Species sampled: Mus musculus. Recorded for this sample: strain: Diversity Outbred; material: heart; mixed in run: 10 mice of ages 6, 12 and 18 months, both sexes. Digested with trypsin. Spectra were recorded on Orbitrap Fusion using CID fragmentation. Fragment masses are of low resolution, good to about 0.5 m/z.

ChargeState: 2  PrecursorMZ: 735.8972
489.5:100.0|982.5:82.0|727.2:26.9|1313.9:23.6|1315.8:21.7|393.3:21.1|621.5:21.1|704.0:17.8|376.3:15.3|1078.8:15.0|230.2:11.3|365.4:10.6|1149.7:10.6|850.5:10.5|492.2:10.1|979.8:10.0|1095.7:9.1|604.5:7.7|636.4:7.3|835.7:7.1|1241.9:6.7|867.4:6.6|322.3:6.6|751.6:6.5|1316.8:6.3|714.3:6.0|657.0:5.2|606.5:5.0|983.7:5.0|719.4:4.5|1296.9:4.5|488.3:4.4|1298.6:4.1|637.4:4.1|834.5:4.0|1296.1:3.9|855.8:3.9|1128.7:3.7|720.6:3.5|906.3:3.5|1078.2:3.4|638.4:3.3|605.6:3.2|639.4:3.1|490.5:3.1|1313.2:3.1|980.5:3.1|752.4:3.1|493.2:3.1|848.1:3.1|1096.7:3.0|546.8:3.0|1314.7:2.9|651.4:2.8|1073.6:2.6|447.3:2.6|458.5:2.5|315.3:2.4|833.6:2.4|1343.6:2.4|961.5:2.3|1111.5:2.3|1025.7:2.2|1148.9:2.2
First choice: [+229.1629]-YVEDMDLK[+229.1629] - fairly high
Calculated monoisotopic mass: 1469.7842 Da | Share of listed intensity explained: 58% | Bonds covered: 6 of 7 | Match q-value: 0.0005 | From protein: Murinoglobulin-2 (Mug2, P28666) | Location: 660-667 | Precursor neutral mass: 1469.780 Da | Order taken from the database: D4-M5
Fragment ions:
365.4: a1
376.3: y1
393.3: b1
489.5: y2
604.5: y3
605.6: y3 M+1
621.5: b3
727.2: precursor-18^2
833.6: y5-17
850.5: y5
867.4: b5
961.5: y6-18
979.8: y6
982.5: b6
983.7: b6 M+1
1078.8: y7
1095.7: b7
1096.7: b7 M+1